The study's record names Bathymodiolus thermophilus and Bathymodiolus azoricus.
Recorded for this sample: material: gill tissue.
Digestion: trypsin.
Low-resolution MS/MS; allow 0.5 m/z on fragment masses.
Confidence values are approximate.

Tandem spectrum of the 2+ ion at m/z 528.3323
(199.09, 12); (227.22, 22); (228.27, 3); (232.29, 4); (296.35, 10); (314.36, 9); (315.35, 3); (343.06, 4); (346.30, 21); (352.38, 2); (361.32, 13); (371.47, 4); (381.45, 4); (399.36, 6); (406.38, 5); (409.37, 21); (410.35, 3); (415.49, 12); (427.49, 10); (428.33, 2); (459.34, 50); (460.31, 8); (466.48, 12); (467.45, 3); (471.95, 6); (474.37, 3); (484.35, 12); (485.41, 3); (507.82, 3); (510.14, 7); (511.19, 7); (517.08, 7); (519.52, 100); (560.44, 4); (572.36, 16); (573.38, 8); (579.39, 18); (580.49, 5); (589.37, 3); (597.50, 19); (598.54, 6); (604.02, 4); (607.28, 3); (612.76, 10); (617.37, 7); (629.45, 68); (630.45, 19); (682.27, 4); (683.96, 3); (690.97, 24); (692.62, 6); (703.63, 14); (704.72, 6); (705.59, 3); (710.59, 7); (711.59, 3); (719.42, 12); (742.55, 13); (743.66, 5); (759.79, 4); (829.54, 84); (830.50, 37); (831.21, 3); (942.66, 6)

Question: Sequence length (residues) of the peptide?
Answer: Residues: 10.

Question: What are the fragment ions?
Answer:
227.22,b2+
232.29,y2+
296.35,b3-H2O+
314.36,b3+
346.30,y3+
399.36,a4+
409.37,b4-H2O+
415.49,y8++
427.49,b4+
428.33,b4+ isotope
459.34,y4+
460.31,y4+ isotope
471.95,y9++
484.35,b5+
485.41,b5+ isotope
519.52,prec-H2O++
572.36,y5+
573.38,y5+ isotope
579.39,b6-H2O+
580.49,b6-H2O+ isotope
597.50,b6+
598.54,b6+ isotope
629.45,y6+
630.45,y6+ isotope
692.62,b7-H2O+
710.59,b7+
711.59,b7+ isotope
742.55,y7+
743.66,y7+ isotope
829.54,y8+
830.50,y8+ isotope
942.66,y9+

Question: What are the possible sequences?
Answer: ILSLGIINGR
Assignment confidence: 0.99

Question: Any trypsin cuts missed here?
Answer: Missed sites: 0.